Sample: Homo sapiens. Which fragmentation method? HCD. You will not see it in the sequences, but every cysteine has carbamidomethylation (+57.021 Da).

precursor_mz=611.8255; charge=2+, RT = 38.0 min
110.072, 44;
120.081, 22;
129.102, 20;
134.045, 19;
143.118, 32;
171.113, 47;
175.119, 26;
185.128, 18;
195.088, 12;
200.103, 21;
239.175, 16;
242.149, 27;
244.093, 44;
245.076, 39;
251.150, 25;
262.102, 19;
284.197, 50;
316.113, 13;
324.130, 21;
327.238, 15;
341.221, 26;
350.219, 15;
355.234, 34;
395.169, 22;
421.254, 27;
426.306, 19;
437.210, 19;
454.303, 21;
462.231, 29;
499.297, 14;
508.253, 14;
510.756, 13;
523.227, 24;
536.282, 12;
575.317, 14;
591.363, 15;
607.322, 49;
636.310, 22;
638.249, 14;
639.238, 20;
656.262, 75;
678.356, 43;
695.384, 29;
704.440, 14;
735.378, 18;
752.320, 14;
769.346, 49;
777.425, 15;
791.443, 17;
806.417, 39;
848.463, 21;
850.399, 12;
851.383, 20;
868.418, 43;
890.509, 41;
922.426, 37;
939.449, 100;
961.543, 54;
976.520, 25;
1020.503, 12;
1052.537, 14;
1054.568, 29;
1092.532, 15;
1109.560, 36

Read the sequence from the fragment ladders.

Precursor m/z = 611.8255, charge = 2+, neutral mass = 1221.636 Da.

y series (read from the C-terminus; start 19.018, water plus a proton):
y1 134.045: +115.027 = D
y2 262.102: +128.057 = Q
y(n) 656.262: +394.160 = a gap that this step does not resolve
y(n) 769.346: +113.084 = L/I
y(n) 868.418: +99.072 = V
y(n) 939.449: +71.031 = A
y(n) 1052.537: +113.088 = L/I
y(n) 1109.560: +57.023 = G
The whole peptide (MH+) lies 113.08 above the last y ion, matching L/I

Starting from a proton (1.007), the b series reads from the N-terminus:
b2 171.113: +170.106 = a gap that could be A + V, or G + L/I
b3 284.197: +113.084 = L/I
b4 355.234: +71.037 = A
b5 454.303: +99.069 = V
b7 704.440: +250.137 = a gap that could be H + L/I
b(n) 890.509: +186.069 = a gap that could be W, or A + D, or E + G
b(n) 961.543: +71.034 = A
End of the b ladder to MH+ - H2O: 243.09 = a gap that could be D + Q, or E + N, or G + W

Between the cleavages of b 704.440 and y 656.262, by the precursor mass: 137.05 = H

So far the sequence reads LGLAVLH<gap 186.069>AQD, with masses in place of the unread parts. Mass does not tell L from I, so L stands for either.

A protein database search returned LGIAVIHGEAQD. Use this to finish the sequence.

- GE: calculated 186.064, observed 186.069
The whole peptide comes to 1221.635 Da, against 1221.636 measured.

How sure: near certain
Interpreted peaks: 110.072 -> imm. H, 134.045 -> y1, 143.118 -> a2, 171.113 -> b2, 185.128 -> internal-IA, 195.088 -> internal-HG, 200.103 -> internal-AQ, 242.149 -> internal-GIA, 244.093 -> y2-H2O, 245.076 -> y2-NH3, 251.150 -> internal-IH, 262.102 -> y2, 284.197 -> b3, 316.113 -> y3-NH3, 324.130 -> internal-HGE, 327.238 -> a4, 341.221 -> internal-GIAV, 350.219 -> internal-VIH, 355.234 -> b4, 395.169 -> internal-HGEA, 421.254 -> internal-AVIH, 426.306 -> a5, 437.210 -> internal-IHGE, 454.303 -> b5, 638.249 -> y6-H2O, 639.238 -> y6-NH3, 656.262 -> y6, 704.440 -> b7, 752.320 -> y7-NH3, 769.346 -> y7, 850.399 -> y8-H2O, 851.383 -> y8-NH3, 868.418 -> y8, 890.509 -> b9, 922.426 -> y9-NH3, 939.449 -> y9, 961.543 -> b10, 1052.537 -> y10, 1092.532 -> y11-NH3, 1109.560 -> y11